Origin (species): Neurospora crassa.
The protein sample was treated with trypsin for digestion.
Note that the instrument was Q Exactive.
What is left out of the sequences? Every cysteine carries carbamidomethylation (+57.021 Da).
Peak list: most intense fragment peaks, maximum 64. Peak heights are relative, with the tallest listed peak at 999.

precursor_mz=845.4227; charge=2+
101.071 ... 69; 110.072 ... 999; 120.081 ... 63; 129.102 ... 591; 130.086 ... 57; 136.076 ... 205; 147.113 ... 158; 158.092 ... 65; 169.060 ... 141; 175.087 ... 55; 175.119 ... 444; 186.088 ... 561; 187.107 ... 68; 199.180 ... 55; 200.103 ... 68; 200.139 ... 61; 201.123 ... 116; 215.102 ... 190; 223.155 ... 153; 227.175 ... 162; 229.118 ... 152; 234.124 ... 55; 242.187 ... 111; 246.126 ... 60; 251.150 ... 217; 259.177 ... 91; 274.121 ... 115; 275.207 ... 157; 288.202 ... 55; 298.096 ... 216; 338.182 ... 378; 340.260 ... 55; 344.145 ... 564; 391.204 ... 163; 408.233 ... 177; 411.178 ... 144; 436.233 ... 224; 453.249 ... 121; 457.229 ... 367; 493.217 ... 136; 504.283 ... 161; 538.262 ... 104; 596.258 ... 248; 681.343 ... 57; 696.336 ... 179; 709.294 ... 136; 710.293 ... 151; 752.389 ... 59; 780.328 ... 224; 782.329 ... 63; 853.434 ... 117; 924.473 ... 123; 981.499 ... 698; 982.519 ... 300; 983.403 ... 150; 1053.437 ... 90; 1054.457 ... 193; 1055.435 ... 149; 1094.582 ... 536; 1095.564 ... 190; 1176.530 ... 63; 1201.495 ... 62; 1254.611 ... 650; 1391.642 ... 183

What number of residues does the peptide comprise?
It has 15 residues.

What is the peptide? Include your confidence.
{"GQLHCIGATTLAEYR": "almost certain, 99%"}

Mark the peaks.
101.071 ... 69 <Imm-Q>; 110.072 ... 999 <Imm-H>; 120.081 ... 63 <none>; 129.102 ... 591 <none>; 130.086 ... 57 <none>; 136.076 ... 205 <Imm-Y>; 147.113 ... 158 <none>; 158.092 ... 65 <a2>; 169.060 ... 141 <b2-NH3>; 175.087 ... 55 <none>; 175.119 ... 444 <y1>; 186.088 ... 561 <b2>; 187.107 ... 68 <none>; 199.180 ... 55 <none>; 200.103 ... 68 <none>; 200.139 ... 61 <none>; 201.123 ... 116 <none>; 215.102 ... 190 <none>; 223.155 ... 153 <int(LH-CO)>; 227.175 ... 162 <none>; 229.118 ... 152 <none>; 234.124 ... 55 <none>; 242.187 ... 111 <none>; 246.126 ... 60 <int(CI-CO)>; 251.150 ... 217 <int(LH)>; 259.177 ... 91 <none>; 274.121 ... 115 <int(CI)>; 275.207 ... 157 <none>; 288.202 ... 55 <none>; 298.096 ... 216 <int(HC)>; 338.182 ... 378 <y2>; 340.260 ... 55 <none>; 344.145 ... 564 <none>; 391.204 ... 163 <none>; 408.233 ... 177 <a4>; 411.178 ... 144 <int(LHC)>; 436.233 ... 224 <b4>; 453.249 ... 121 <none>; 457.229 ... 367 <none>; 493.217 ... 136 <none>; 504.283 ... 161 <none>; 538.262 ... 104 <y4>; 596.258 ... 248 <b5>; 681.343 ... 57 <none>; 696.336 ... 179 <y12++>; 709.294 ... 136 <none>; 710.293 ... 151 <none>; 752.389 ... 59 <y6>; 780.328 ... 224 <none>; 782.329 ... 63 <none>; 853.434 ... 117 <y7>; 924.473 ... 123 <y8>; 981.499 ... 698 <y9>; 982.519 ... 300 <none>; 983.403 ... 150 <none>; 1053.437 ... 90 <none>; 1054.457 ... 193 <none>; 1055.435 ... 149 <none>; 1094.582 ... 536 <y10>; 1095.564 ... 190 <none>; 1176.530 ... 63 <none>; 1201.495 ... 62 <none>; 1254.611 ... 650 <y11>; 1391.642 ... 183 <none>

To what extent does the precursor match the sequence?
The mass error is +0.2 ppm, as the calculated m/z is 845.4225.

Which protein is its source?
Heat shock protein hsp98 (hsp98, P31540), residues 325 to 339.